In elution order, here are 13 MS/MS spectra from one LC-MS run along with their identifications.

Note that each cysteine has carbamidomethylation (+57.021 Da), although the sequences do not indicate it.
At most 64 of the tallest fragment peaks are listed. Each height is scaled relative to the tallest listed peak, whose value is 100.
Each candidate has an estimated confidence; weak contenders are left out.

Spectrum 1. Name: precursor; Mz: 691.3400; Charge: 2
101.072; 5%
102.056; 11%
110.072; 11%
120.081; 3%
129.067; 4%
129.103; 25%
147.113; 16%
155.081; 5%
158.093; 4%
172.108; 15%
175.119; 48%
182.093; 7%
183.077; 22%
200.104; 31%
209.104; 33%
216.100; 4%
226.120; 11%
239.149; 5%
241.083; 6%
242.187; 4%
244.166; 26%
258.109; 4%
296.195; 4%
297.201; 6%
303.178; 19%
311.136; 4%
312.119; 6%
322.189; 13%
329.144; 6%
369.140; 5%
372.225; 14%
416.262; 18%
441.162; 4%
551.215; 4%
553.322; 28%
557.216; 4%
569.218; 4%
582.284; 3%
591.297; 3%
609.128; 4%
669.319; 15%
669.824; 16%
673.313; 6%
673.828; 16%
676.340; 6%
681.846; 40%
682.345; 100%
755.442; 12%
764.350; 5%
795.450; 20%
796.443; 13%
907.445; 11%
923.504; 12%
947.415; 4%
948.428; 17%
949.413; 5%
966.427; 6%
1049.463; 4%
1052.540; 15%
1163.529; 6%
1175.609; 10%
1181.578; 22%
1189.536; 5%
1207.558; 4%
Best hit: QAEEQIEHLQR via the M+1 peak (90%)
Modifications: none; Bonds covered: 8 of 10; Order taken from the database: Q1-A2, I6-E7
Fragment ions:
175.119,y(1)+
303.178,y(2)+
416.262,y(3)+
553.322,y(4)+
795.450,y(6)+
923.504,y(7)+
1052.540,y(8)+
1181.578,y(9)+
591.297,y(9)++
200.104,b(2)+
329.144,b(3)+
158.093,y(1)-NH3+
582.284,y(9)-H2O++
182.093,b(2)-H2O+
183.077,b(2)-NH3+
311.136,b(3)-H2O+
312.119,b(3)-NH3+
441.162,b(4)-NH3+
569.218,b(5)-NH3+
947.415,b(8)-H2O+
1189.536,b(10)-NH3+
101.072,a(1)+
172.108,a(2)+
681.846,p-H2O++
682.345,p-NH3++
258.109,internal EQ
102.056,imm(E)
110.072,imm(H)

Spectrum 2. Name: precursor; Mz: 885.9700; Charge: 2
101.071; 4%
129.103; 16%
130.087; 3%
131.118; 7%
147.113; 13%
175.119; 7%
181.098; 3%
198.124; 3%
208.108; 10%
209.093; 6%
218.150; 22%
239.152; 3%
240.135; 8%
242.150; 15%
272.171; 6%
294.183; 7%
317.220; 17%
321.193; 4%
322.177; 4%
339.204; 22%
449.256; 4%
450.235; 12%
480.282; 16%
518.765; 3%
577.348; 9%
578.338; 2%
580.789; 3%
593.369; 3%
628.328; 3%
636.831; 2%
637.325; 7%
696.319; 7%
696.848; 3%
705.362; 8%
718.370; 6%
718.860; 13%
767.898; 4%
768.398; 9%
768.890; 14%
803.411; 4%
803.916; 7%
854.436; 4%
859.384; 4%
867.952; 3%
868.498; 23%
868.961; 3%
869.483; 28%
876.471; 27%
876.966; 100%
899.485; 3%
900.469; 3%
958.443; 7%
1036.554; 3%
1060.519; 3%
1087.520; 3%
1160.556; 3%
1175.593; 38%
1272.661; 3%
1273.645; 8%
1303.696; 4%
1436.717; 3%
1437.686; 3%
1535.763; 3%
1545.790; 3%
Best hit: QPLQKPSHCTIYVAK via the M+1 peak (90%)
Modifications: only the fixed ones; Bonds covered: 9 of 14; Order taken from the database: Q1-L3, P6-H8, C9-T10
Fragment ions:
147.113,y(1)+
218.150,y(2)+
317.220,y(3)+
480.282,y(4)+
593.369,y(5)+
854.436,y(7)+
1175.593,y(10)+
1303.696,y(11)+
339.204,b(3)+
129.103,y(1)-H2O+
130.087,y(1)-NH3+
1060.519,y(9)-H2O+
208.108,b(2)-H2O+
209.093,b(2)-NH3+
321.193,b(3)-H2O+
322.177,b(3)-NH3+
449.256,b(4)-H2O+
450.235,b(4)-NH3+
577.348,b(5)-H2O+
578.338,b(5)-NH3+
899.485,b(8)-NH3+
1160.556,b(10)-NH3+
580.789,b(10)-NH3++
1272.661,b(11)-H2O+
1273.645,b(11)-NH3+
636.831,b(11)-H2O++
637.325,b(11)-NH3++
1436.717,b(12)-NH3+
718.370,b(12)-H2O++
718.860,b(12)-NH3++
1535.763,b(13)-NH3+
767.898,b(13)-H2O++
768.398,b(13)-NH3++
803.411,b(14)-H2O++
803.916,b(14)-NH3++
101.071,a(1)+
198.124,a(2)+
876.471,p-H2O++
876.966,p-NH3++
242.150,internal LQ
696.319,internal PSHCTI

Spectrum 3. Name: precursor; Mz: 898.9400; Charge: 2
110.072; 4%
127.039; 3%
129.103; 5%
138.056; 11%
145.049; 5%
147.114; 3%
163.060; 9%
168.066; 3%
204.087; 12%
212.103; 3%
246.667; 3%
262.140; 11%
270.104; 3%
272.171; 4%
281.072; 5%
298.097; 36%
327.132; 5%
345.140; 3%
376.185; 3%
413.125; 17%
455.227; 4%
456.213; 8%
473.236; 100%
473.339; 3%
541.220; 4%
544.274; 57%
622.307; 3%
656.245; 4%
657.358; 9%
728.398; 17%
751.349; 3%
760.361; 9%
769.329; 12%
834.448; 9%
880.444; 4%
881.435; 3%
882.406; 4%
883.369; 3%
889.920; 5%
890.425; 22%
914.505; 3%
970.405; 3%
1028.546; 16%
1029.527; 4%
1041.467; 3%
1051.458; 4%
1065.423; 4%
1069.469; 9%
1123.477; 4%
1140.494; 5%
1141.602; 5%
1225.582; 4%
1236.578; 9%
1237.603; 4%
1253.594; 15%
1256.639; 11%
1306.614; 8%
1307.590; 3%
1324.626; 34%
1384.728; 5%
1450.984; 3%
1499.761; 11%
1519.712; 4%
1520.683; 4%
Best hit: CHDKDINSVAIAPNDK (99%)
Modifications: only the fixed ones; Precursor error: +7.3 ppm; Bonds covered: 14 of 15; Order taken from the database: C1-H2
Fragment ions:
147.114,y(1)+
262.140,y(2)+
376.185,y(3)+
473.236,y(4)+
544.274,y(5)+
657.358,y(6)+
728.398,y(7)+
914.505,y(9)+
1028.546,y(10)+
1141.602,y(11)+
1256.639,y(12)+
1384.728,y(13)+
1499.761,y(14)+
298.097,b(2)+
413.125,b(3)+
541.220,b(4)+
656.245,b(5)+
769.329,b(6)+
883.369,b(7)+
970.405,b(8)+
1069.469,b(9)+
1140.494,b(10)+
1253.594,b(11)+
1324.626,b(12)+
129.103,y(1)-H2O+
455.227,y(4)-H2O+
456.213,y(4)-NH3+
1051.458,b(9)-H2O+
1123.477,b(10)-NH3+
1236.578,b(11)-NH3+
1306.614,b(12)-H2O+
1307.590,b(12)-NH3+
270.104,a(2)+
889.920,p-H2O++
890.425,p-NH3++
212.103,internal PN
327.132,internal PND
110.072,imm(H)

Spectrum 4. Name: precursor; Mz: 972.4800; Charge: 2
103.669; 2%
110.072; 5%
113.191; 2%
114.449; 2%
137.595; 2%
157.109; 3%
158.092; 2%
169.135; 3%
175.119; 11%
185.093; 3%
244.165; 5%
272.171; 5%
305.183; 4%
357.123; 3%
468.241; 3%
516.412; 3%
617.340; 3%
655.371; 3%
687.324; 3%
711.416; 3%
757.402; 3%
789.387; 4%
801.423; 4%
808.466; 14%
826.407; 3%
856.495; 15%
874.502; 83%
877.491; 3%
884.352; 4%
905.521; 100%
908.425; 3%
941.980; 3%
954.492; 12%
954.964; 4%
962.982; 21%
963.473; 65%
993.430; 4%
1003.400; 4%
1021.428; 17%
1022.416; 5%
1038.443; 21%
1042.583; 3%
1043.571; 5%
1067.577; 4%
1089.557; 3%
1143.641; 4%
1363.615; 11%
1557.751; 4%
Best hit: QNMGPSGQTHPPPQTLPR via the M+1 peak (85%) / QNMGPSGQ[Deamidated]THPPPQTLPR (5%)
Modifications: none; Bonds covered: 7 of 17; Order taken from the database: Q1-Q8, P13-L16
Fragment ions (top candidate):
175.119,y(1)+
272.171,y(2)+
711.416,y(6)+
808.466,y(7)+
905.521,y(8)+
1042.583,y(9)+
1143.641,y(10)+
1038.443,b(10)+
157.109,y(1)-H2O+
158.092,y(1)-NH3+
357.123,b(3)-NH3+
884.352,b(9)-NH3+
1021.428,b(10)-NH3+
962.982,p-H2O++
963.473,p-NH3++
185.093,internal PS
110.072,imm(H)

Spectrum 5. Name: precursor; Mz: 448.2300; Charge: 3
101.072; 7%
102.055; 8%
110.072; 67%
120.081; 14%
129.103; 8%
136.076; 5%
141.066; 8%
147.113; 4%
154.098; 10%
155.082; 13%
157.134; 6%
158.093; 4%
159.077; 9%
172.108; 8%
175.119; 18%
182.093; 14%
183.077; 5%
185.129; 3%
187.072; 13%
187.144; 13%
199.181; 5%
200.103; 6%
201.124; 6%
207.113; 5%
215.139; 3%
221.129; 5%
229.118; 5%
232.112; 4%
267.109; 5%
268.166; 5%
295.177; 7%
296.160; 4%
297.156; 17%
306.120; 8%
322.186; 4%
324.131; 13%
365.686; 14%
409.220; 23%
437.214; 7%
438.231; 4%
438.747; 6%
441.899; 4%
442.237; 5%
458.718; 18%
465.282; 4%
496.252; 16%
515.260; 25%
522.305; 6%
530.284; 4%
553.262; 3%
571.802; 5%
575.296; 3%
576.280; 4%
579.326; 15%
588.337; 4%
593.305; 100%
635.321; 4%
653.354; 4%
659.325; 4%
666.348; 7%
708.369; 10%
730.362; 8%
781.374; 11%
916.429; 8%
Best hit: QAILGEHPSSFR via the M+1 peak (85%)
Modifications: none; Bonds covered: 9 of 11; Order taken from the database: Q1-A2, G5-E6
Fragment ions:
175.119,y(1)+
322.186,y(2)+
409.220,y(3)+
496.252,y(4)+
593.305,y(5)+
297.156,y(5)++
730.362,y(6)+
365.686,y(6)++
916.429,y(8)+
458.718,y(8)++
515.260,y(9)++
571.802,y(10)++
200.103,b(2)+
158.093,y(1)-NH3+
575.296,y(5)-H2O+
576.280,y(5)-NH3+
182.093,b(2)-H2O+
183.077,b(2)-NH3+
295.177,b(3)-H2O+
296.160,b(3)-NH3+
465.282,b(5)-H2O+
101.072,a(1)+
172.108,a(2)+
441.899,p-H2O+++
157.134,internal AI-CO
159.077,internal GE-CO
185.129,internal AI
187.072,internal GE
267.109,internal EH
306.120,internal GEH-H2O
324.131,internal GEH
437.214,internal LGEH
102.055,imm(E)
110.072,imm(H)
120.081,imm(F)
442.237,p-H2O+++ M+1

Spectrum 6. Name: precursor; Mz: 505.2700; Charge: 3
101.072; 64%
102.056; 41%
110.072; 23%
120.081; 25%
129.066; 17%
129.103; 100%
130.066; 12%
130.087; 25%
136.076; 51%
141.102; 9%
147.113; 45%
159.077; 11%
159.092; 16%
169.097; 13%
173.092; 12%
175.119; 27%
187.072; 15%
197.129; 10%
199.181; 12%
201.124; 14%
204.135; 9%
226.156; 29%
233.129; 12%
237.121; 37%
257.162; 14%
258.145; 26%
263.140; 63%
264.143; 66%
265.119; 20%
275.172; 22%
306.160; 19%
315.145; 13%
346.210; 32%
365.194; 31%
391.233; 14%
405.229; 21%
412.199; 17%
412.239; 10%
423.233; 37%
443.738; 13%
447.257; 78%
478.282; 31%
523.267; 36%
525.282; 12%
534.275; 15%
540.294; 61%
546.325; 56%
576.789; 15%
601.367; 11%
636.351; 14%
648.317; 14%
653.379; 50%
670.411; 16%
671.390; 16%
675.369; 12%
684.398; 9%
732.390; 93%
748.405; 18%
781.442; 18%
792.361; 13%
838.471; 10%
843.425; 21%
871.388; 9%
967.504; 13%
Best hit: KPWQLQGEVTAQK via the M+1 peak (85%)
Modifications: none; Bonds covered: 11 of 12; Order taken from the database: K1-P2
Fragment ions:
147.113,y(1)+
275.172,y(2)+
346.210,y(3)+
447.257,y(4)+
546.325,y(5)+
675.369,y(6)+
732.390,y(7)+
226.156,b(2)+
412.239,b(3)+
540.294,b(4)+
653.379,b(5)+
781.442,b(6)+
967.504,b(8)+
129.103,y(1)-H2O+
130.087,y(1)-NH3+
257.162,y(2)-H2O+
258.145,y(2)-NH3+
843.425,y(8)-NH3+
523.267,b(4)-NH3+
636.351,b(5)-NH3+
525.282,b(9)-NH3++
159.077,internal GE-CO
173.092,internal TA
187.072,internal GE
201.124,internal VT
315.145,internal WQ
412.199,internal PWQ
101.072,imm(Q)
102.056,imm(E)
159.092,imm(W)

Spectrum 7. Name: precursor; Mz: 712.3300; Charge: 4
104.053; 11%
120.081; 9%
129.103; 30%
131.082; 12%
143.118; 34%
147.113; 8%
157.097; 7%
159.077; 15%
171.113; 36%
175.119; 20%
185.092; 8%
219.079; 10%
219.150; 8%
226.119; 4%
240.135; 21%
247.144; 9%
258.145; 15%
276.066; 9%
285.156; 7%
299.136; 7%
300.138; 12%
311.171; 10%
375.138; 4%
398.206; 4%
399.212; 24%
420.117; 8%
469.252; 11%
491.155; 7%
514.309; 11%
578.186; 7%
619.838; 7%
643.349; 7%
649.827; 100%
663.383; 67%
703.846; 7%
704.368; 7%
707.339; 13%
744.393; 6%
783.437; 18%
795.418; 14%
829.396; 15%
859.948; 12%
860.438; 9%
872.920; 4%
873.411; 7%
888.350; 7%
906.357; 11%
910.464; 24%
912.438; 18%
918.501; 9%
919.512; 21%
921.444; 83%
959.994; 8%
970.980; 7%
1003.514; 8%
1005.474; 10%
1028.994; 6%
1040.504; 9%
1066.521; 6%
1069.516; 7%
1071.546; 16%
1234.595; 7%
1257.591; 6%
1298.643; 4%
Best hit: VASASAGSCDVPSPFN[Deamidated]HRPGSHLDSHR (90%)
Modifications: deamidation on N16; Precursor error: -1.5 ppm; Bonds covered: 11 of 26; Order taken from the database: V1-A2, A4-D10, P14-F15, H17-R18, P19-D24, S25-H26
Fragment ions:
175.119,y(1)+
399.212,y(3)+
1005.474,y(9)+
1298.643,y(11)+
649.827,y(11)++
707.339,y(12)++
829.396,y(14)++
872.920,y(15)++
921.444,y(16)++
970.980,y(17)++
171.113,b(2)+
258.145,b(3)+
906.357,b(10)+
912.438,y(16)-H2O++
240.135,b(3)-H2O+
311.171,b(4)-H2O+
398.206,b(5)-H2O+
888.350,b(10)-H2O+
143.118,a(2)+
131.082,internal AS-CO
157.097,internal PS-CO
159.077,internal AS
185.092,internal PS
276.066,internal CD
420.117,internal GSCD
120.081,imm(F)
Likely also present: MSVTEGGIKYPETTEGGRPK, 3+, precursor 713.03. Ions: y(1)+ 147.113, b(2)+ 219.079, y(5)+ 514.309, y(6)+ 643.349, b(10)+ 1066.521, y(10)+ 1071.546

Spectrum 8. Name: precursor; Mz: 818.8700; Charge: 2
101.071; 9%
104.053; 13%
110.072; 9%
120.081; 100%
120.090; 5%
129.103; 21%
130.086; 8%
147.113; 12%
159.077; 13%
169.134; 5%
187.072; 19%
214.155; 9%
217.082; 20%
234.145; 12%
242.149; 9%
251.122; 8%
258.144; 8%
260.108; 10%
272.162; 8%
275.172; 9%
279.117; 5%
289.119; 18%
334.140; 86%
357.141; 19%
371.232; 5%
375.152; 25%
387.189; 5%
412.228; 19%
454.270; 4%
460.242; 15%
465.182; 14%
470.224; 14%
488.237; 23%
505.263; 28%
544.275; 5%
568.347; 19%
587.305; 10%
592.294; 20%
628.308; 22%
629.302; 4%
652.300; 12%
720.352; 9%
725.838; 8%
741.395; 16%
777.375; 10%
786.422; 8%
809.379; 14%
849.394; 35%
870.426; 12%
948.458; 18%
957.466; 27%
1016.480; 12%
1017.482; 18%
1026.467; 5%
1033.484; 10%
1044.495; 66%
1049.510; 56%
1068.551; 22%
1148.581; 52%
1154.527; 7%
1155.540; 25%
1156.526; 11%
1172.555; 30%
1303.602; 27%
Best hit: DAFMQSSELSEHQK (99%)
Modifications: none; Precursor error: +3.4 ppm; Bonds covered: 11 of 13; Order taken from the database: D1-A2, S10-E11
Fragment ions:
147.113,y(1)+
275.172,y(2)+
412.228,y(3)+
628.308,y(5)+
741.395,y(6)+
870.426,y(7)+
957.466,y(8)+
1044.495,y(9)+
1172.555,y(10)+
1303.602,y(11)+
652.300,y(11)++
725.838,y(12)++
187.072,b(2)+
334.140,b(3)+
465.182,b(4)+
129.103,y(1)-H2O+
130.086,y(1)-NH3+
258.144,y(2)-NH3+
470.224,y(8)-H2O++
1154.527,y(10)-H2O+
1155.540,y(10)-NH3+
159.077,a(2)+
217.082,internal SE
251.122,internal FM-CO
260.108,internal MQ
279.117,internal FM
101.071,imm(Q)
104.053,imm(M)
110.072,imm(H)
120.081,imm(F)

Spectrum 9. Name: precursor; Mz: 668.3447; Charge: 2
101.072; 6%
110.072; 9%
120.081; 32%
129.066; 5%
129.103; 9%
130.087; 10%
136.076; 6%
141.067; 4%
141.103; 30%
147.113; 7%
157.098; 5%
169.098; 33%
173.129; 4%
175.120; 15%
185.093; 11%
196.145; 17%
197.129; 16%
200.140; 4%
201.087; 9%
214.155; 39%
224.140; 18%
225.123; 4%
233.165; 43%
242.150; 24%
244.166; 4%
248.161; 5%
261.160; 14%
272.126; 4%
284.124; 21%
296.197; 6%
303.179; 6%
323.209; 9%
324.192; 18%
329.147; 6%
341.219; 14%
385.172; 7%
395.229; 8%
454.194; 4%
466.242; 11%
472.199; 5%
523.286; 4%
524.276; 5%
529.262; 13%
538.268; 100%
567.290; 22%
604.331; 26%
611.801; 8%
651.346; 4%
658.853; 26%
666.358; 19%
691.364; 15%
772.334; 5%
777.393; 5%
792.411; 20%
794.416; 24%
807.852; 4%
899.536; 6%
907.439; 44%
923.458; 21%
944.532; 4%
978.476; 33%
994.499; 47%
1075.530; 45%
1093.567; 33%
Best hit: QLVAEQVTYQR via the M+1 peak (90%)
Modifications: none; Bonds covered: 9 of 10; Order taken from the database: Q1-L2
Fragment ions:
175.120,y(1)+
303.179,y(2)+
466.242,y(3)+
567.290,y(4)+
666.358,y(5)+
794.416,y(6)+
923.458,y(7)+
994.499,y(8)+
1093.567,y(9)+
242.150,b(2)+
341.219,b(3)+
777.393,y(6)-NH3+
224.140,b(2)-H2O+
225.123,b(2)-NH3+
323.209,b(3)-H2O+
324.192,b(3)-NH3+
395.229,b(4)-NH3+
523.286,b(5)-H2O+
524.276,b(5)-NH3+
651.346,b(6)-H2O+
101.072,a(1)+
214.155,a(2)+
658.853,p-H2O++
329.147,internal AEQ
136.076,imm(Y)

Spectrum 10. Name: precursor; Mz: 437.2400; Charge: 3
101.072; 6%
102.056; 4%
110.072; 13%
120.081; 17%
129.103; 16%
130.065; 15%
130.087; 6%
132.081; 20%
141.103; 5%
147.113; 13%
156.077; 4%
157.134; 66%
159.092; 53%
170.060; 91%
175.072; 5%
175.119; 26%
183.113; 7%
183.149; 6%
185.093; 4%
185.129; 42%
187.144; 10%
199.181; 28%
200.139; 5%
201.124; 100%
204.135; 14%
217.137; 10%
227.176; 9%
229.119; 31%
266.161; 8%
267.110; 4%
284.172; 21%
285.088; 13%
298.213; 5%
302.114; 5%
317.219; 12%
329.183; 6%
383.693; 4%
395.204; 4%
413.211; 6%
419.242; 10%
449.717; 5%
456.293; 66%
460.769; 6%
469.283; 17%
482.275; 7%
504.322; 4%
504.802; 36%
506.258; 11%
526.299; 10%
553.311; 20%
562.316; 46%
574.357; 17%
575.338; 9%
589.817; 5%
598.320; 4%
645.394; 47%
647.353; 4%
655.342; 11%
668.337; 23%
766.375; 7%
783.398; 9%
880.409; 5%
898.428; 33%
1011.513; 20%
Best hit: LAILDQELEHK via the M+1 peak (90%)
Modifications: none; Bonds covered: 10 of 10; Order taken from the database: none
Fragment ions:
147.113,y(1)+
284.172,y(2)+
413.211,y(3)+
526.299,y(4)+
655.342,y(5)+
783.398,y(6)+
898.428,y(7)+
449.717,y(7)++
1011.513,y(8)+
506.258,y(8)++
598.320,y(10)++
185.129,b(2)+
298.213,b(3)+
129.103,y(1)-H2O+
130.087,y(1)-NH3+
266.161,y(2)-H2O+
395.204,y(3)-H2O+
766.375,y(6)-NH3+
383.693,y(6)-NH3++
157.134,a(2)+
101.072,imm(Q)
102.056,imm(E)
110.072,imm(H)

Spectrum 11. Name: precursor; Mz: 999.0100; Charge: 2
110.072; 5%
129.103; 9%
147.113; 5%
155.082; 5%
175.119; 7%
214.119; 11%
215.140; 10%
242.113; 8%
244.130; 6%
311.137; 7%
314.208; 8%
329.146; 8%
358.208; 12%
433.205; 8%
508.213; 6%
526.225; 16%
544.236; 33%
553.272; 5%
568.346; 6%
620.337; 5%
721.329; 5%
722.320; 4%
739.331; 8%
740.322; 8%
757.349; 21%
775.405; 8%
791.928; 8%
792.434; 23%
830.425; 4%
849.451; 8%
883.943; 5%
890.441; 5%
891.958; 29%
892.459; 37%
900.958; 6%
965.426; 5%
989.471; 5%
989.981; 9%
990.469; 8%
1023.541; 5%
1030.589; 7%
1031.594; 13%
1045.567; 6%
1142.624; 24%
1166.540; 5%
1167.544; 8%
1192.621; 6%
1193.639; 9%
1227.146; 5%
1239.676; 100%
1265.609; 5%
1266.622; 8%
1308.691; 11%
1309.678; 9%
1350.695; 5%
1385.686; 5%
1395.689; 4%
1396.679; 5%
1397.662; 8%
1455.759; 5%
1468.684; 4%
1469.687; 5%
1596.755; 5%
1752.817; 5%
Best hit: VNPGSSSQPPPVTAGSLSWK via the M+1 peak (90%)
Modifications: none; Bonds covered: 7 of 19; Order taken from the database: V1-N2, P3-Q8, P11-V12, T13-G15, S16-W19
Fragment ions:
147.113,y(1)+
620.337,y(5)+
849.451,y(8)+
1045.567,y(10)+
1142.624,y(11)+
1239.676,y(12)+
891.958,y(18)++
214.119,b(2)+
757.349,b(8)+
129.103,y(1)-H2O+
739.331,b(8)-H2O+
740.322,b(8)-NH3+
242.113,internal PGS
329.146,internal PGSS
544.236,internal PGSSSQ
892.459,y(18)++ M+1

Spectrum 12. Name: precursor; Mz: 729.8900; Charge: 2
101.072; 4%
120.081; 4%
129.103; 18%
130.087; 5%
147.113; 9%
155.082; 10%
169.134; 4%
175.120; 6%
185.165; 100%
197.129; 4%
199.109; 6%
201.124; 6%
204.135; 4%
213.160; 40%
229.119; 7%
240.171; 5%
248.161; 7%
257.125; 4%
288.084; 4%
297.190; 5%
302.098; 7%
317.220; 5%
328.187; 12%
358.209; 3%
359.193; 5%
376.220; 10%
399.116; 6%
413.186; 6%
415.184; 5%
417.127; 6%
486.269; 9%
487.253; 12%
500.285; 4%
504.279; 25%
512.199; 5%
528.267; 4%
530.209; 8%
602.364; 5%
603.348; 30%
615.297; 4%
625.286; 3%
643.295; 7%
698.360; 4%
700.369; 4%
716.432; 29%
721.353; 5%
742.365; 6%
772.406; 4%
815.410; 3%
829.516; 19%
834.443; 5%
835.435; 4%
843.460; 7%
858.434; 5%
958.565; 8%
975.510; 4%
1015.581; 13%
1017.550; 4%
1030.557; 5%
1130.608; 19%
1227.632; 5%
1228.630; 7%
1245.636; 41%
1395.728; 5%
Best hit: VLDDGELLVQQTK via the M+1 peak (90%)
Modifications: none; Bonds covered: 11 of 12; Order taken from the database: V1-L2
Fragment ions:
147.113,y(1)+
248.161,y(2)+
376.220,y(3)+
504.279,y(4)+
603.348,y(5)+
716.432,y(6)+
829.516,y(7)+
958.565,y(8)+
1015.581,y(9)+
1130.608,y(10)+
1245.636,y(11)+
213.160,b(2)+
328.187,b(3)+
742.365,b(7)+
129.103,y(1)-H2O+
130.087,y(1)-NH3+
358.209,y(3)-H2O+
359.193,y(3)-NH3+
486.269,y(4)-H2O+
487.253,y(4)-NH3+
1227.632,y(11)-H2O+
185.165,a(2)+
201.124,internal LD-CO
229.119,internal LD
257.125,internal QQ
288.084,internal DDG
302.098,internal DGE
415.184,internal DGEL
417.127,internal DDGE
101.072,imm(Q)
1228.630,y(11)-H2O+ M+1

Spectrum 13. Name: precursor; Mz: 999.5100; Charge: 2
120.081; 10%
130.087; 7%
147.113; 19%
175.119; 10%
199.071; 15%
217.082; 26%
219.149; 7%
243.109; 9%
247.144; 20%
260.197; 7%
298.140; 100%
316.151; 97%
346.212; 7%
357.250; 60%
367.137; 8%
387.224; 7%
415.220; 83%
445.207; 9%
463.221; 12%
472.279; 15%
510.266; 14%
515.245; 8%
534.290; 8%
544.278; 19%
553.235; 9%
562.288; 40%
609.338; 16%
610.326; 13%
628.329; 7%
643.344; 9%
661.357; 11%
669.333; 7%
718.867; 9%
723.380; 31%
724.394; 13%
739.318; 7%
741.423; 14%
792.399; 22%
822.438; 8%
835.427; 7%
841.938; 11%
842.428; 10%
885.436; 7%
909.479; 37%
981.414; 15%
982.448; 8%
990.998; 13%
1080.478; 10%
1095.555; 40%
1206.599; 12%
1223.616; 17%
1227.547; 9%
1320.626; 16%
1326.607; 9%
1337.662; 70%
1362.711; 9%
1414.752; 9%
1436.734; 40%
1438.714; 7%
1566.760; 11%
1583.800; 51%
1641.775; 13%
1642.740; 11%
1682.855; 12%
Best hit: DTVVFVNQWSVNHDPLK (99%)
Modifications: none; Precursor error: +2.4 ppm; Bonds covered: 14 of 16; Order taken from the database: D1-T2, S10-V11
Fragment ions:
147.113,y(1)+
260.197,y(2)+
357.250,y(3)+
472.279,y(4)+
609.338,y(5)+
723.380,y(6)+
909.479,y(8)+
1095.555,y(9)+
1223.616,y(10)+
1337.662,y(11)+
669.333,y(11)++
1436.734,y(12)+
718.867,y(12)++
1583.800,y(13)+
792.399,y(13)++
1682.855,y(14)+
841.938,y(14)++
217.082,b(2)+
316.151,b(3)+
415.220,b(4)+
562.288,b(5)+
661.357,b(6)+
1641.775,b(14)+
130.087,y(1)-NH3+
1206.599,y(10)-NH3+
1320.626,y(11)-NH3+
1566.760,y(13)-NH3+
199.071,b(2)-H2O+
298.140,b(3)-H2O+
544.278,b(5)-H2O+
643.344,b(6)-H2O+
387.224,a(4)+
534.290,a(5)+
990.998,p-NH3++
219.149,internal VF-CO
243.109,internal NQ
247.144,internal VF
346.212,internal VVF
367.137,internal NHD
120.081,imm(F)

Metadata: Taxon: Homo sapiens. Experimental condition: material: cell line. The proteins were cleaved with trypsin. MS/MS fragmentation: HCD.